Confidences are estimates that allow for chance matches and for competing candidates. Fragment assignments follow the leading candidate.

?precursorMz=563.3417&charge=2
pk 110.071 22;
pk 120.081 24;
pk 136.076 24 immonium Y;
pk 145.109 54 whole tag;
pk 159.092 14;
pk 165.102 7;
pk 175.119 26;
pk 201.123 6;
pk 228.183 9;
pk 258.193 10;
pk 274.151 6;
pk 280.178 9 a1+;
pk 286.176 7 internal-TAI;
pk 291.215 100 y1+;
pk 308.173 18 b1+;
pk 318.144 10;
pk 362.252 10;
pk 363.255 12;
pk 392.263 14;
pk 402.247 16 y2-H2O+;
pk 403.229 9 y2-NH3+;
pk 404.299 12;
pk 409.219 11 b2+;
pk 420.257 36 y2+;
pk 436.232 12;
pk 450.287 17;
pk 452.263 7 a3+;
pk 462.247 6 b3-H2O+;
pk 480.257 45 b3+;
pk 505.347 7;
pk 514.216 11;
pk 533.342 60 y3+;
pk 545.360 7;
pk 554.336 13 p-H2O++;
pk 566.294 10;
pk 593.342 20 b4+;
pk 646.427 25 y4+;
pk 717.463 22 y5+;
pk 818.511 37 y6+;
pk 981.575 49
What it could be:
  [iTRAQ4plex]-YTAILEK[iTRAQ4plex] (confidence 99%)
Modifications: an iTRAQ 4-plex tag on the N-terminus and an iTRAQ 4-plex tag on K7; Calculated mass: 1124.6685 Da; Error: +0.3 ppm; Explained intensity: 64%; Bond coverage: 6 of 6; Organism: Mus musculus; Neutral mass: 1124.669 Da; Residues the ladder does not order: none

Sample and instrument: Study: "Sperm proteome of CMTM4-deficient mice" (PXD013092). Taxonomy: Mus musculus. Experimental condition: material: sperm; itraq mix: Cmtm4 knockout and wild type. Proteins were digested with trypsin. Analysis was carried out on Q Exactive.